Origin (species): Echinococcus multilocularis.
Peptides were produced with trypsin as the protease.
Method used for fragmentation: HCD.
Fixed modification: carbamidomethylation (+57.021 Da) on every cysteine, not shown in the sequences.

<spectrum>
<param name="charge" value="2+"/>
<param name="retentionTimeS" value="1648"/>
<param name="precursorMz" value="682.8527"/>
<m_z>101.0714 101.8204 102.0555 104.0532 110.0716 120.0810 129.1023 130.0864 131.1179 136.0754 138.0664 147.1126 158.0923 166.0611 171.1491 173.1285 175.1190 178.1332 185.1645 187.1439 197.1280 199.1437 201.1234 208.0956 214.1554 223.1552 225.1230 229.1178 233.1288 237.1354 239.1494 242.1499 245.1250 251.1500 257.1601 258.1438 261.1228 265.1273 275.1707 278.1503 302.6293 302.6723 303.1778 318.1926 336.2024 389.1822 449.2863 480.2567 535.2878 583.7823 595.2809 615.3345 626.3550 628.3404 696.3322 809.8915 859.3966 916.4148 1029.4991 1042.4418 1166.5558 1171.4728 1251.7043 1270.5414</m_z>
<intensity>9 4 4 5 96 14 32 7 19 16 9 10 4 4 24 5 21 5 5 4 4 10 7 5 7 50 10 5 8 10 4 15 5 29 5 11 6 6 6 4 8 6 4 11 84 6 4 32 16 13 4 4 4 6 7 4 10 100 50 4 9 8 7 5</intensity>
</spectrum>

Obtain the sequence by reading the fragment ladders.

The precursor, m/z 682.8527 with charge state 2+, has neutral mass 1363.691 Da.

y ladder, read from the C-terminal end, beginning with water plus a proton (19.018):
y1 175.1190: +156.1012 = R
y? 480.2567: +305.1377 = a gap, not read here
y? 595.2809: +115.0242 = D
y? 696.3322: +101.0513 = T
y? 859.3966: +163.0644 = Y
y? 916.4148: +57.0182 = G
y? 1029.4991: +113.0843 = L/I
y? 1166.5558: +137.0567 = H
From the final y ion to the full peptide (MH+): 198.14 = a mass that would fit V + V

b series, N-terminal residue first, counted from a proton (1.007):
b2 199.1437: +198.1364 = a mass that would fit V + V
b3 336.2024: +137.0587 = H
b4 449.2863: +113.0839 = L/I

So far the sequence reads <gap 198.1364>HLGYTD<gap 305.1377>R, with masses in place of the unread parts. Read L as L or I.

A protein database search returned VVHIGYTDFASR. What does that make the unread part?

Gap 198.1364 -> VV (198.137)
Gap 305.1377 -> FAS (305.138)
Total: 1363.688 Da calculated, 1363.691 Da from the precursor.

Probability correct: 0.99
Peak identities: 110.0716 immonium H, 120.0810 immonium F, 136.0754 immonium Y, 158.0923 y1-NH3, 171.1491 a2, 175.1190 y1, 199.1437 b2, 223.1552 int(HI-CO), 237.1354 int(VH), 245.1250 y2-NH3, 251.1500 int(HI), 318.1926 b3-H2O, 336.2024 b3, 449.2863 b4, 480.2567 y4, 583.7823 y10++, 595.2809 y5, 696.3322 y6, 859.3966 y7, 916.4148 y8, 1029.4991 y9, 1166.5558 y10